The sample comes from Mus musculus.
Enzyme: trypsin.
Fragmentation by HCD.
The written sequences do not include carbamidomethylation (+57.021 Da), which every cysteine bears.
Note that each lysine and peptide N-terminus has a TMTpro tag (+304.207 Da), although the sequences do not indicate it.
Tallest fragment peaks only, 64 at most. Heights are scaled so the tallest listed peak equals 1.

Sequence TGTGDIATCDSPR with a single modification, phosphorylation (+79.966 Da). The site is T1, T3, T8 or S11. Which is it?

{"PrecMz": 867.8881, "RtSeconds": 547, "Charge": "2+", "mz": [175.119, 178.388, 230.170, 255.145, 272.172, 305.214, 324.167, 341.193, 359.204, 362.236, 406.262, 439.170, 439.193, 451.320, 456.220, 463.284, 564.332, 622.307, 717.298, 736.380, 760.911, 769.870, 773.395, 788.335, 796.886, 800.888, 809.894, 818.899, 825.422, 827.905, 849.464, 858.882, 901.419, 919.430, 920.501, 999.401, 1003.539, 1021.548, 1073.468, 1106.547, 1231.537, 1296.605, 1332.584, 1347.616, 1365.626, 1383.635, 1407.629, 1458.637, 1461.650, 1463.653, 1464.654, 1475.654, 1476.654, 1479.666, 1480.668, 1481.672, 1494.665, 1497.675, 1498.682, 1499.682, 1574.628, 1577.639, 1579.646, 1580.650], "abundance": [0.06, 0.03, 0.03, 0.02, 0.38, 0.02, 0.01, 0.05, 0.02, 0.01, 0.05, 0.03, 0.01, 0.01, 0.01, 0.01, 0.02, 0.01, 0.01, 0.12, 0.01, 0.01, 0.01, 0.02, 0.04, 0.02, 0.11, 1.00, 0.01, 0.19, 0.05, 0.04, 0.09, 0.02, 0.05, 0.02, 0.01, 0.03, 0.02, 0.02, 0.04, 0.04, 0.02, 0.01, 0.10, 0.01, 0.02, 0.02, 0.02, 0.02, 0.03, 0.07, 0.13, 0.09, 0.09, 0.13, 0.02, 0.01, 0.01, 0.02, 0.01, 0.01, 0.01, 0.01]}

The position is S11, as in TGTGDIATCDS[+79.9663]PR. y(3) at 439.170, b(8) at 1021.548 and b(10) at 1296.605 can be matched with the modification on S11, but not with it on T8. When tested against b(5) at 736.380, b(6) at 849.464 and b(7) at 920.501, the placement at S11 holds and the placement at T3 does not. The ion evidence from b(5) at 736.380, b(6) at 849.464 and b(7) at 920.501 matches a modified S11 and not a modification on T1.

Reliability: 0.99
Identified fragments: y(1) 175.12 | y(2)-NH3 255.15 | y(2) 272.17 | intact tag 305.21 | y(3)-H3PO4 341.19 | b(1) 406.26 | y(3) 439.17 | y(4)-H3PO4 456.22 | b(2) 463.28 | b(3) 564.33 | y(6)-H3PO4 717.30 | b(5) 736.38 | y(7)-H3PO4 788.34 | p-H3PO4++ 818.90 | b(6) 849.46 | p-H2O++ 858.88 | y(8)-H3PO4 901.42 | b(7) 920.50 | y(8) 999.40 | b(8)-H2O 1003.54 | b(8) 1021.55 | y(10)-H3PO4 1073.47 | y(12)-H3PO4 1231.54 | b(10) 1296.61 | b(11)-H3PO4 1365.63